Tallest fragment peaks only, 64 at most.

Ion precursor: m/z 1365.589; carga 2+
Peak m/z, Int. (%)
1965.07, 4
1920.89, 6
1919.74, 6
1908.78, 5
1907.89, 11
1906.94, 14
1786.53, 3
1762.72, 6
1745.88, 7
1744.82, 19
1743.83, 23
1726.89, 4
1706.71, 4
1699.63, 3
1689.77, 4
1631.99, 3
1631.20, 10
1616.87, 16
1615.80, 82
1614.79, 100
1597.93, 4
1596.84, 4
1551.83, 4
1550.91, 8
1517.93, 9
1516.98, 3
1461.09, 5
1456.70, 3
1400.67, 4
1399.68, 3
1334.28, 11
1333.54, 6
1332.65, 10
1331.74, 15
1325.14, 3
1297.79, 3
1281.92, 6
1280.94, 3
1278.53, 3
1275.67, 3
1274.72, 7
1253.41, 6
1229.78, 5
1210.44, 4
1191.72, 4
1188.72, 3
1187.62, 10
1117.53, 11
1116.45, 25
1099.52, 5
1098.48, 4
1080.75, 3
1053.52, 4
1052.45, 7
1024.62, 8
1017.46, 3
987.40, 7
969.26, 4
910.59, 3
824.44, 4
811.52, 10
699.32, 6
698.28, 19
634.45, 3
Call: VM[Oxidation]ADDFEYEPWGSYNVIGFM[Oxidation]AEK, 0.99
Mods: oxidation on M2 and oxidation on M20 | Calculated mass: 2729.1666 Da | Matched intensity: 74% | Precursor neutral mass: 2729.163 Da
Matched peaks:
y6: 698.28
y7: 811.52
y8: 910.59
y9: 1024.62
y10: 1187.62
y11: 1274.72
y12: 1331.74
y13: 1517.93
y14: 1614.79
y15: 1743.83
y16: 1906.94
b7: 824.44
b8: 987.40
b9: 1116.45
b11: 1399.68
b12: 1456.70
b14: 1706.71
b16: 1919.74
y14-H2O: 1596.84
y15-NH3: 1726.89
b8-H2O: 969.26
b9-H2O: 1098.48
y6 13C: 699.32
b9 13C: 1117.53
y10 13C: 1188.72
y11 13C: 1275.67
y12 13C: 1332.65
b11 13C: 1400.67
y14-H2O 13C: 1597.93
y14 13C: 1615.80
y15 13C: 1744.82
y16 13C: 1907.89
b16 13C: 1920.89

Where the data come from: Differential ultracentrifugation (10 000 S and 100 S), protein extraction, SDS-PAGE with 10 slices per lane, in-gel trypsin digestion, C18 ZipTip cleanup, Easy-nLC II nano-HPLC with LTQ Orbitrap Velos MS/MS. Sample details: run type: fraction series; organism: Methanosaeta and Candidatus Velamenicoccus archaeovorus (enrichment culture); material: cells; medium: methanogenic medium with limonene as carbon source; fraction: gel slice 02. The peptides come from proteins digested with trypsin. Instrument used: LTQ Orbitrap Velos. Fragmentation used: CID. Low-resolution MS/MS; allow 0.5 m/z on fragment masses.